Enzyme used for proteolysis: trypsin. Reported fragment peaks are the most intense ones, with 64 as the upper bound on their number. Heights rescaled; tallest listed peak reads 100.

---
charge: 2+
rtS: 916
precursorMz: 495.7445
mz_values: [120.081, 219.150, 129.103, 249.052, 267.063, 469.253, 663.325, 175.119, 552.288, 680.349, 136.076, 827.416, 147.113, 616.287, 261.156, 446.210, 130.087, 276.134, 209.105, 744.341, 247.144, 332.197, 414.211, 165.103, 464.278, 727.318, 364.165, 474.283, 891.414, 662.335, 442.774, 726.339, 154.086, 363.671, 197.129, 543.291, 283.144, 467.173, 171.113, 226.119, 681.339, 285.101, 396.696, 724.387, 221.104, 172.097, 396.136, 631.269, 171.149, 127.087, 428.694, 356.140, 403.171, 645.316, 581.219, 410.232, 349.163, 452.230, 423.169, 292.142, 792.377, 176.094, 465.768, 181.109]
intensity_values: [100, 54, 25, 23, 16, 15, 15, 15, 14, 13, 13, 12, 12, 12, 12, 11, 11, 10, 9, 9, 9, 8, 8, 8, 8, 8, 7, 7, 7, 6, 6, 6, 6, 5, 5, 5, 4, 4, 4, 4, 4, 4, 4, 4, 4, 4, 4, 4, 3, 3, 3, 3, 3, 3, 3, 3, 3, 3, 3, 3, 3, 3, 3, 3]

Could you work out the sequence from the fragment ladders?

Precursor: m/z 495.7445; charge: 2+; neutral mass: 989.474 Da.

y ladder (C-terminus first), start = water + proton (19.018):
y1 147.113: +128.095 = K
y2 261.156: +114.043 = N
y3 332.197: +71.041 = A
y4 469.253: +137.056 = H
y5 616.287: +147.034 = M(+15.99)
y6 744.341: +128.054 = Q
y7 891.414: +147.073 = F
From the end of the y ladder to the whole peptide (MH+): 99.07 = V

The match is VFQM[+15.9949]HANK (calculated mass 989.475 Da).

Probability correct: 0.99
Fragment assignments: 147.113 [y1 +K]; 261.156 [y2 +N]; 332.197 [y3 +A]; 469.253 [y4 +H]; 616.287 [y5 +M[+15.9949]]; 744.341 [y6 +Q]; 891.414 [y7 +F]; 446.210 [y7++]; 247.144 [b2 +VF]; 129.103 [y1-H2O]; 130.087 [y1-NH3]; 452.230 [y4-NH3]; 552.288 [y5-CH4SO]; 680.349 [y6-CH4SO]; 727.318 [y6-NH3]; 364.165 [y6-NH3++]; 827.416 [y7-CH4SO]; 414.211 [y7-CH4SO++]; 219.150 [a2]; 181.109 [int HA-CO]; 209.105 [int HA]; 276.134 [int FQ]; 285.101 [int M[+15.9949]H]; 356.140 [int M[+15.9949]HA]; 423.169 [int FQM[+15.9949]]; 120.081 [imm(F)]